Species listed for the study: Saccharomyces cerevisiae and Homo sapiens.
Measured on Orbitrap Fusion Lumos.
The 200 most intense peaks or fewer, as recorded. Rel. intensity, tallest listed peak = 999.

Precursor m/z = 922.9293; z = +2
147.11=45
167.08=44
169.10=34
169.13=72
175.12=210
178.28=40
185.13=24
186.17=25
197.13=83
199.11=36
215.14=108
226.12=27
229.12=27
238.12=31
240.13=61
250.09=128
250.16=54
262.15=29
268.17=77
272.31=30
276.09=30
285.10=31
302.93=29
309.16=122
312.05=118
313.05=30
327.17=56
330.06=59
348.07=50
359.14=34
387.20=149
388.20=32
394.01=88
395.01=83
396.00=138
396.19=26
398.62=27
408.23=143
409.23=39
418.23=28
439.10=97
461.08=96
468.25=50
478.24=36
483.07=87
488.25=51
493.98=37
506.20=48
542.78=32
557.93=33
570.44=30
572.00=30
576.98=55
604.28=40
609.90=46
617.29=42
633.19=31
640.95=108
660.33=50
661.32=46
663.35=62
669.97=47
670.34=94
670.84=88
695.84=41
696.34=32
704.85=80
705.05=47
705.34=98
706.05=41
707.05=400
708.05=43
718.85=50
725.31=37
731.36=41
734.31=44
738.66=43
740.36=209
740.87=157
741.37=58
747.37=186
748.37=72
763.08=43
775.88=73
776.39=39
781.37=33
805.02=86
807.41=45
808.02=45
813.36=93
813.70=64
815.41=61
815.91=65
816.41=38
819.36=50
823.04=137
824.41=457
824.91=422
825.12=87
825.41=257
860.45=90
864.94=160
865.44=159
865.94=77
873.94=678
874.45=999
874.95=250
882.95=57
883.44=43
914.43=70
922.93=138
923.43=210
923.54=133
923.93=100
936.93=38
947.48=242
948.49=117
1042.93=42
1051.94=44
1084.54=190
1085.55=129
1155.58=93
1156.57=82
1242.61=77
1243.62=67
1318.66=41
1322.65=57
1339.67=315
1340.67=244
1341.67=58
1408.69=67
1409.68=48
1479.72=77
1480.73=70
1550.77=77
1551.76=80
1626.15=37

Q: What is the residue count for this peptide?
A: The peptide is 18 residues long.

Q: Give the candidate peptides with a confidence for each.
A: VPAAS[Phospho]PSAHSISTATPDR
Probability: 99%

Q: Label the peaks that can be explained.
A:
- 175.12: y1
- 387.20: y3
- 488.25: y4
- 660.33: y6
- 747.37: y7
- 860.45: y8
- 947.48: y9
- 1084.54: y10
- 542.78: y10^2
- 1155.58: y11
- 1242.61: y12
- 1339.67: y13
- 670.34: y13^2
- 197.13: b2
- 268.17: b3
- 506.20: b5
- 1408.69: y14-98
- 704.85: y14-98^2
- 1479.72: y15-98
- 740.36: y15-98^2
- 1550.77: y16-98
- 775.88: y16-98^2
- 824.41: y17-98^2
- 250.16: b3-18
- 408.23: b5-98
- 663.35: b8-98
- 169.13: a2
- 873.94: p-98^2
- 922.93: p^2
- 169.10: PA internal
- 199.11: TP internal
- 240.13: PAA internal
- 388.20: y3 13C
- 409.23: b5-98 13C
- 670.84: y13^2 13C
- 705.34: y14-98^2 13C
- 740.87: y15-98^2 13C
- 741.37: y15-98^2 13C2
- 748.37: y7 13C
- 776.39: y16-98^2 13C
- 824.91: y17-98^2 13C
- 825.41: y17-98^2 13C2
- 874.45: p-98^2 13C
- 874.95: p-98^2 13C2
- 923.43: p^2 13C
- 923.93: p^2 13C2
- 948.49: y9 13C
- 1085.55: y10 13C
- 1156.57: y11 13C
- 1243.62: y12 13C
- 1340.67: y13 13C
- 1341.67: y13 13C2
- 1409.68: y14-98 13C
- 1480.73: y15-98 13C
- 1551.76: y16-98 13C